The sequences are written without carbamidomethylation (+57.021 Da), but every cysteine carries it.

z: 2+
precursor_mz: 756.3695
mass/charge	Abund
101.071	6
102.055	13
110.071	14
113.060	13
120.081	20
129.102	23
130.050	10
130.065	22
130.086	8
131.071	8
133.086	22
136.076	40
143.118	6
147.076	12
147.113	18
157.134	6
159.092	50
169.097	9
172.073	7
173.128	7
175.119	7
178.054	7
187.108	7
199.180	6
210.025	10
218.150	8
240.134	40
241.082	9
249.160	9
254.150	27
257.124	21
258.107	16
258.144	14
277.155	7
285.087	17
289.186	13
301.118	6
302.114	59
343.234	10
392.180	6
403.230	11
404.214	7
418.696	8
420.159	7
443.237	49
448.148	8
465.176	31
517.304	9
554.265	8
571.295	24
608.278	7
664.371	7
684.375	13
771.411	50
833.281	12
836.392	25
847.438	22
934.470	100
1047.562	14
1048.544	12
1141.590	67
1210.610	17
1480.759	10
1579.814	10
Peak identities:
y1 175.119
y5 443.237
y6 571.295
y7 684.375
y8 771.411
y9 934.470
y10 1047.562
y11 1210.610
b2 302.114
b3 465.176
y6-NH3 554.265
internal GGG 172.073
internal YL-CO 249.160
internal YL 277.155
internal DYL 392.180
Imm-Q 101.071
Imm-Y 136.076
Imm-W 159.092
Best match: WDYLYSIQPGGGR
Est. probability: 99%
Molecular formula: C70H98N18O20; Theoretical neutral mass: 1510.7205 Da; Backbone bonds with an ion: 8 of 12; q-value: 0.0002; Residues whose order the peaks leave open: W1-D2, P9-G12

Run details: enzyme=trypsin. The mass spectrometer used for acquisition was Orbitrap Fusion. Multiply charged fragments may be listed at their singly charged m/z, since the data were charge-deconvoluted.